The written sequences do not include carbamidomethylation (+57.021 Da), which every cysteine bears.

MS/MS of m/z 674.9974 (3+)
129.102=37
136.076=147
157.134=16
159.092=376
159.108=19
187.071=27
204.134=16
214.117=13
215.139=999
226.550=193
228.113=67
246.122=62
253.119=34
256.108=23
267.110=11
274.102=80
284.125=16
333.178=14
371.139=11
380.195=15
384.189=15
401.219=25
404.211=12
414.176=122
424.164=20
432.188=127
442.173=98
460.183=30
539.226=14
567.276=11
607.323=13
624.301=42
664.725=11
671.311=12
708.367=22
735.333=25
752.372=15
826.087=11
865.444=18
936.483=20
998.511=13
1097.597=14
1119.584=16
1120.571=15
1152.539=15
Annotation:
204.134	y(2) +GK
333.178	y(3) +E
404.211	y(4) +A
567.276	y(5) +Y
624.301	y(6) +G
752.372	y(7) +Q
865.444	y(8) +I
936.483	y(9) +A
1152.539	y(11) +SE
267.110	b(2) +EH
380.195	b(3) +I
607.323	b(5) +LN
708.367	b(6) +T
129.102	y(1)-H2O
735.333	y(7)-NH3
136.076	immonium Y
Proposed peptide: EHILNTYSEAIQGYAEGK
Reliability: 90%
Not ruled out: none
Modifications: none; Chemical formula: C89H135N23O31; Precursor mass error: +0.5 ppm; Bonds covered: 13 of 17; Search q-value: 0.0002; Order taken from the database: E1-H2, L4-N5, S8-E9, G17-K18

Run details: This one is from Fomitopsis pinicola. The peptides come from proteins digested with trypsin. Note that the instrument was Orbitrap Exploris 480.